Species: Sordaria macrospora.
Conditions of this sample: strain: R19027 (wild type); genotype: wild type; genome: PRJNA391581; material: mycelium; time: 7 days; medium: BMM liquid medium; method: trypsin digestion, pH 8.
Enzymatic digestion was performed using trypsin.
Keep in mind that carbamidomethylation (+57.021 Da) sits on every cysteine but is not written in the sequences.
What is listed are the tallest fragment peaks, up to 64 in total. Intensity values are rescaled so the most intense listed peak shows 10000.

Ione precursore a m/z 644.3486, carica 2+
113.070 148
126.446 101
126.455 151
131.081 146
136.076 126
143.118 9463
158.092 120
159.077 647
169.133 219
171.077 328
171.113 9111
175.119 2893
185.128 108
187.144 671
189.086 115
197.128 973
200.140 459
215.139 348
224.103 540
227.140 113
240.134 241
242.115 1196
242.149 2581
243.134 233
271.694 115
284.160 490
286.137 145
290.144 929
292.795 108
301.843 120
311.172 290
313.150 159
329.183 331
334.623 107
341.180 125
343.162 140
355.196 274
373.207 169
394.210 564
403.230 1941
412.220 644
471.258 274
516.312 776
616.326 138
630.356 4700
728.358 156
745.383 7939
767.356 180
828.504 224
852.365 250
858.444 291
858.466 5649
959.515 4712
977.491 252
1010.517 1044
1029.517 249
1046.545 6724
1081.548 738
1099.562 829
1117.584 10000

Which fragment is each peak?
{"y1 +R": 175.119, "y2 +D": 290.144, "y3 +L": 403.230, "y4 +I": 516.312, "y5 +N": 630.356, "y6 +D": 745.383, "y7 +I": 858.466, "y8 +T": 959.515, "y9 +S": 1046.545, "y10 +A": 1117.584, "b2 +AV": 171.113, "b3 +A": 242.149, "b4 +S": 329.183, "y1-NH3": 158.092, "y6-NH3": 728.358, "y8-H2O 2+": 471.258, "y9-NH3": 1029.517, "b4-H2O": 311.172, "b5-H2O": 412.220, "a2": 143.118, "internal AS-CO": 131.081, "internal AS": 159.077, "internal ST-H2O": 171.077, "internal TI-CO": 187.144, "internal ST": 189.086, "internal TI-H2O": 197.128, "internal TI": 215.139, "internal IDN": 343.162, "internal ASTI": 373.207}

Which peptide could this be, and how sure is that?
- AVASTIDNILDR, probability 99%

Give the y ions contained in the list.
y1, y2, y3, y4, y5, y6, y7, y8, y9 and y10.

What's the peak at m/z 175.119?
mz=175.119; ion=y1; description=the last residue (R), charge 1+